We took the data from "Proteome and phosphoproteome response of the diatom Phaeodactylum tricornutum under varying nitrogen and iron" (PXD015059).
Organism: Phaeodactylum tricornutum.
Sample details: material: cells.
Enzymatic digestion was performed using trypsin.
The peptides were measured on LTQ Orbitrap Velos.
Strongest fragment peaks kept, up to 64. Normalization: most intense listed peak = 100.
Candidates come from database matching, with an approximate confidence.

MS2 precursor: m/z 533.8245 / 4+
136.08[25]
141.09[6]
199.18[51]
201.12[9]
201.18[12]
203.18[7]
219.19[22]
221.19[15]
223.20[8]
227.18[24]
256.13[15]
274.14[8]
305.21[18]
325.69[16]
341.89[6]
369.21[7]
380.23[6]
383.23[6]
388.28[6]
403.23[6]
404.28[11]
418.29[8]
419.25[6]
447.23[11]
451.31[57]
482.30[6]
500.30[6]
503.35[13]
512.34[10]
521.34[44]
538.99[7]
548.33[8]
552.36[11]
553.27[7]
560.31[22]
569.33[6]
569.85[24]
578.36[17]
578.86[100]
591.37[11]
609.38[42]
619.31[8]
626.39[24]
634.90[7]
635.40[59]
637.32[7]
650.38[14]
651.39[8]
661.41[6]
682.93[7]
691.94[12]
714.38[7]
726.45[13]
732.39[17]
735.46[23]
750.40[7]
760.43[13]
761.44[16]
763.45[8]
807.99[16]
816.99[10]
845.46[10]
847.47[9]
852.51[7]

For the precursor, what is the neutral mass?
Neutral mass = 4 × (m/z − 1.00728) = 2131.269 Da.

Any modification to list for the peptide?
Yes. What should be reported: an iTRAQ 8-plex tag on K11 and an iTRAQ 8-plex tag on K14.

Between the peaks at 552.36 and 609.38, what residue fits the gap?
The gap comes to 57.02. The residue that fits is glycine (G), residue mass 57.02.

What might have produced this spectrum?
ILSSVYSLIDK[iTRAQ8plex]GTK[iTRAQ8plex] (prob. 99%)

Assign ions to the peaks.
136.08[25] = Imm-Y
141.09[6] = n/a
199.18[51] = a2
201.12[9] = LS internal
201.18[12] = n/a
203.18[7] = n/a
219.19[22] = n/a
221.19[15] = n/a
223.20[8] = n/a
227.18[24] = b2
256.13[15] = SSV-H2O internal
274.14[8] = SSV internal
305.21[18] = tag ion
325.69[16] = n/a
341.89[6] = n/a
369.21[7] = n/a
380.23[6] = n/a
383.23[6] = b4-H2O
388.28[6] = n/a
403.23[6] = n/a
404.28[11] = n/a
418.29[8] = n/a
419.25[6] = n/a
447.23[11] = n/a
451.31[57] = y1
482.30[6] = b5-H2O
500.30[6] = b5
503.35[13] = n/a
512.34[10] = y4-H2O^2
521.34[44] = y4^2
538.99[7] = n/a
548.33[8] = DK[iTRAQ8plex] internal
552.36[11] = y2
553.27[7] = n/a
560.31[22] = n/a
569.33[6] = n/a
569.85[24] = y5-H2O^2
578.36[17] = n/a
578.86[100] = y5^2
591.37[11] = y3-H2O
609.38[42] = y3
619.31[8] = n/a
626.39[24] = y6-H2O^2
634.90[7] = n/a
635.40[59] = y6^2
637.32[7] = n/a
650.38[14] = n/a
651.39[8] = n/a
661.41[6] = IDK[iTRAQ8plex] internal
682.93[7] = y7-H2O^2
691.94[12] = y7^2
714.38[7] = n/a
726.45[13] = y8-H2O^2
732.39[17] = b7-H2O
735.46[23] = y8^2
750.40[7] = b7
760.43[13] = n/a
761.44[16] = n/a
763.45[8] = n/a
807.99[16] = y9-H2O^2
816.99[10] = y9^2
845.46[10] = n/a
847.47[9] = n/a
852.51[7] = n/a

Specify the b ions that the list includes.
b2, b5 and b7.

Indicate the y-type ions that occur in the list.
y1, y2, y3, y4, y5, y6, y7, y8 and y9.

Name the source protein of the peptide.
Small ribosomal subunit protein bS20c (rps20, A0T0D6), residues 57 to 70.